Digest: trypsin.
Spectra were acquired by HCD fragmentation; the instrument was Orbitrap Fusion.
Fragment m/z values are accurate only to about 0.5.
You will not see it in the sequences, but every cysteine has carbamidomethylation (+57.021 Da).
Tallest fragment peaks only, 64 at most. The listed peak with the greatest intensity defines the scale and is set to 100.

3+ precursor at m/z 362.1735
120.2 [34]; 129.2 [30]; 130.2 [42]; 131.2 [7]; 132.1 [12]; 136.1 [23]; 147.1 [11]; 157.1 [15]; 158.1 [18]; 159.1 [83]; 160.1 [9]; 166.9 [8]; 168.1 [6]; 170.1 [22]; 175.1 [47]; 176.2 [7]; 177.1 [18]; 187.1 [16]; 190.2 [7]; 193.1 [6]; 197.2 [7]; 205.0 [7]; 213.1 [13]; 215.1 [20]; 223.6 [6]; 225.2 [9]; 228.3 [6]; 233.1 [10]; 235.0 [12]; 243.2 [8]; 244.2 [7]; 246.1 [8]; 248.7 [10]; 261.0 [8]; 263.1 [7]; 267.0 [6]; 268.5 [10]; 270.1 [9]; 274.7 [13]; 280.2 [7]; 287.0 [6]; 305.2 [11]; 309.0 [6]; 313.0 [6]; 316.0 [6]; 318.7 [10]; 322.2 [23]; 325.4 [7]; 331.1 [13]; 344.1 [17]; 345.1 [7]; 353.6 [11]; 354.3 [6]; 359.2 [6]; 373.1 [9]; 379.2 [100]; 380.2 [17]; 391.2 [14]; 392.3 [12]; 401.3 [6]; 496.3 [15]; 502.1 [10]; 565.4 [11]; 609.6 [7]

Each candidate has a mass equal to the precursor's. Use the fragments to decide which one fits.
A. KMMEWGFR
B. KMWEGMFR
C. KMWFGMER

The answer is A.

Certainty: 99%
Annotation: 175.1 is y1 | 322.2 is y2 | 379.2 is y3 | 565.4 is y4 | 391.2 is b3 | 353.6 is b5++ | 157.1 is y1-H2O | 158.1 is y1-NH3 | 305.2 is y2-NH3 | 373.1 is b3-H2O or b6-H2O++ | 120.2 is imm F | 159.1 is imm W | 380.2 is y3 13C